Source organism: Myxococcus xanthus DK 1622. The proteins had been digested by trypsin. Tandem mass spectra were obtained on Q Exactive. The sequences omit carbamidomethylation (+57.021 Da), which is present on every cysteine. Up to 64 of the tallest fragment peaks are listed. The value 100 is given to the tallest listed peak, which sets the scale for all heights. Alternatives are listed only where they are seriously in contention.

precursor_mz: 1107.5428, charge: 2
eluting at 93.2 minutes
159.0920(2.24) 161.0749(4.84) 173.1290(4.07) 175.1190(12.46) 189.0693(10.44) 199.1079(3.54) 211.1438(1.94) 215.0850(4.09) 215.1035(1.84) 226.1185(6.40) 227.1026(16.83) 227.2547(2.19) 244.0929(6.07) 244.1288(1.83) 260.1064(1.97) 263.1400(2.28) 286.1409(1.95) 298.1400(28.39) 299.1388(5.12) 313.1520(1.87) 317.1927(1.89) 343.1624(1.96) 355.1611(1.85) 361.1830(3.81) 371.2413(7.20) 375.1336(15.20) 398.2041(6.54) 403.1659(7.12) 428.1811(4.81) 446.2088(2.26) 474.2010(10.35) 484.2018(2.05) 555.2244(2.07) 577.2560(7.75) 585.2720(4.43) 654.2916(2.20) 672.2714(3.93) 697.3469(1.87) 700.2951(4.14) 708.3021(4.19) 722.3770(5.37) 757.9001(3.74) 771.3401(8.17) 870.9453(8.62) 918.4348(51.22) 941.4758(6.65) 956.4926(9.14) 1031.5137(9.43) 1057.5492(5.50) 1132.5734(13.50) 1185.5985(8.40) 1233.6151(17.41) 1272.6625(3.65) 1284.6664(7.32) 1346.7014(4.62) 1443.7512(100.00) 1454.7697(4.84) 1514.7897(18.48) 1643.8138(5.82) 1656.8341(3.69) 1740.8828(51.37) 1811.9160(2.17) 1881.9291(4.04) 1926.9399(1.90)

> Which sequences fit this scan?
  GMVDAPEAPLTTLPLMSEADR, 0.99

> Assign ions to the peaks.
175.1190 y1, 361.1830 y3, 577.2560 y5, 708.3021 y6, 918.4348 y8, 1031.5137 y9, 1132.5734 y10, 1233.6151 y11, 1346.7014 y12, 1443.7512 y13, 722.3770 y13^2+, 1514.7897 y14, 757.9001 y14^2+, 1643.8138 y15, 1740.8828 y16, 870.9453 y16^2+, 1811.9160 y17, 1926.9399 y18, 189.0693 b2, 403.1659 b4, 474.2010 b5, 700.2951 b7, 771.3401 b8, 161.0749 a2, 446.2088 a5, 199.1079 int. PE-CO, 211.1438 int. PL, 215.1035 int. VD, 227.1026 int. PE, 286.1409 int. VDA, 298.1400 int. APE
Further peaks fit a co-eluting peptide: FWPQSDGLVQTPQLWDAAR, 2+, precursor 1108.05. Ions: 317.1927 y3, 956.4926 y8, 1057.5492 y9, 1185.5985 y10, 1284.6664 y11, 1454.7697 y13, 1656.8341 y15